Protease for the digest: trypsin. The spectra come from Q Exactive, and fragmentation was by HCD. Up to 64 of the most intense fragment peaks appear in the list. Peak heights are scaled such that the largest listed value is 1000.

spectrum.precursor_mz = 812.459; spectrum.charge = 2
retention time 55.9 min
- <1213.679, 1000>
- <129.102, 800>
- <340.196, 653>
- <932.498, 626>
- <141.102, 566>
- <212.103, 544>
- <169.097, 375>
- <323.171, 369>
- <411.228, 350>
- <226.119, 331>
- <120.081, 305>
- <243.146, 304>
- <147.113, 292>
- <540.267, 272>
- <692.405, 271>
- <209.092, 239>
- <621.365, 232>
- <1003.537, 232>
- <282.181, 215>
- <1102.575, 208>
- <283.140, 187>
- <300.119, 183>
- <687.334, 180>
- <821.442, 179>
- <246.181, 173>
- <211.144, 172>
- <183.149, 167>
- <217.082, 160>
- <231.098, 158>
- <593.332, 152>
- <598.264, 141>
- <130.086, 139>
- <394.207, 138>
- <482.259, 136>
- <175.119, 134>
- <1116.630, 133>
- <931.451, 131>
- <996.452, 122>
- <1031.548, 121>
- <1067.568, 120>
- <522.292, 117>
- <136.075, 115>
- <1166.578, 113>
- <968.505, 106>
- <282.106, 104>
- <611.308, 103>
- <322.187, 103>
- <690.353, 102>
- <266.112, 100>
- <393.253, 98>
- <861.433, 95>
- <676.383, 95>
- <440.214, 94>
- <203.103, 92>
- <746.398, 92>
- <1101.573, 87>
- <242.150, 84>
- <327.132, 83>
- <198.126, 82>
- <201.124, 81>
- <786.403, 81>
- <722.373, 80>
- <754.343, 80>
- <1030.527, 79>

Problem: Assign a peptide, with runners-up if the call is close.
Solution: APNKPLAPLEAEFVK
Confidence: confident

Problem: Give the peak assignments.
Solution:
147.113: y1
246.181: y2
393.253: y3
522.292: y4
593.332: y5
722.373: y6
932.498: y8
1003.537: y9
1116.630: y10
1213.679: y11
169.097: b2
283.140: b3
411.228: b4
621.365: b6
692.405: b7
129.102: y1-H2O
130.086: y1-NH3
266.112: b3-NH3
394.207: b4-NH3
141.102: a2
183.149: internal-PL-CO
211.144: internal-PL
212.103: internal-PN
243.146: internal-NK
282.181: internal-PLA
340.196: internal-PNK
540.267: internal-PLEAE
687.334: internal-PLEAEF
120.081: immonium F

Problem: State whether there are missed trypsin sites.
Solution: Missed sites: 0.

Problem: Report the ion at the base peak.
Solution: Identity of m/z 1213.679: y11 - the last 11 residues (PLAPLEAEFVK), charge 1+.

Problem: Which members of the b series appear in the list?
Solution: b2, b3, b4, b6 and b7.

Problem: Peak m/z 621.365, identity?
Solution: m/z 621.365 is assigned as b6, that is, the first 6 residues (APNKPL), charge 1+.